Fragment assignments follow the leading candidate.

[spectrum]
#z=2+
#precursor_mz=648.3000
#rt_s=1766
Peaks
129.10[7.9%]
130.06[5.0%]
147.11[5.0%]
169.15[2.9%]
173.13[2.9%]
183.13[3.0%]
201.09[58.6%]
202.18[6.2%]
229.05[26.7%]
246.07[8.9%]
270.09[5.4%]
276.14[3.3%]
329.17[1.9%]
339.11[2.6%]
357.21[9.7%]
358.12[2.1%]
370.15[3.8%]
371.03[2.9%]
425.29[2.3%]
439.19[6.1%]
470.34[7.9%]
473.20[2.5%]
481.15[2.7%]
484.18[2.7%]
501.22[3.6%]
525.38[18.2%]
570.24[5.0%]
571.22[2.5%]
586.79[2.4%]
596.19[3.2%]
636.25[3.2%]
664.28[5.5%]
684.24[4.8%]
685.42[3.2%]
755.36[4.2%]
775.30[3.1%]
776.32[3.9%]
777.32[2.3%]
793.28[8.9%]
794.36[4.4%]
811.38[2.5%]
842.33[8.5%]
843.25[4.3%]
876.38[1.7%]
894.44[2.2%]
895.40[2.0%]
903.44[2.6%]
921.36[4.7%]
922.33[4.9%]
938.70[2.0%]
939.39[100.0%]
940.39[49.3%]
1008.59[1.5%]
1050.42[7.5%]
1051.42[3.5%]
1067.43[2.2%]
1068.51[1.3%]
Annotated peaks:
y1 +K 147.11
y2 +E 276.14
y3 +Y 439.19
y4 +M 570.24
y5 +N 684.24
y6 +A 755.36
y7 +S 842.33
y8 +P 939.39
y8^2 470.34
y9 +Q 1067.43
b2 +DL 229.05
b3 +Q 357.21
y1-H2O 129.10
y8-H2O 921.36
y8-NH3 922.33
y9-NH3 1050.42
y9-H2O^2 525.38
b3-H2O 339.11
a2 201.09
a3 329.17
b3 isotope 358.12
y4 isotope 571.22
y7 isotope 843.25
y8 isotope 940.39
y9-NH3 isotope 1051.42
y9 isotope 1068.51
Matches:
1. DLQPSANMYEK (firm)
Mods: none
Theoretical neutral mass: 1294.5864 Da
Intensity explained: 76%
Bond coverage: 9 of 10
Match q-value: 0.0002
Organism: Mus musculus
Neutral mass: 1294.585 Da
Order not fixed by the main ion series: D1-L2

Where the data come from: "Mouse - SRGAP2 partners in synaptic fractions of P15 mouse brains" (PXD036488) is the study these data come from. Sample species: Mus musculus. Sample conditions: strain: Swiss; material: brain synaptic membrane fraction; time: postnatal day 15; extract: co-immunoprecipitation, on-bead tryptic digest. Cleaved with trypsin. Which instrument and fragmentation? Orbitrap Fusion and HCD. Fragment masses are of low resolution, good to about 0.5 m/z.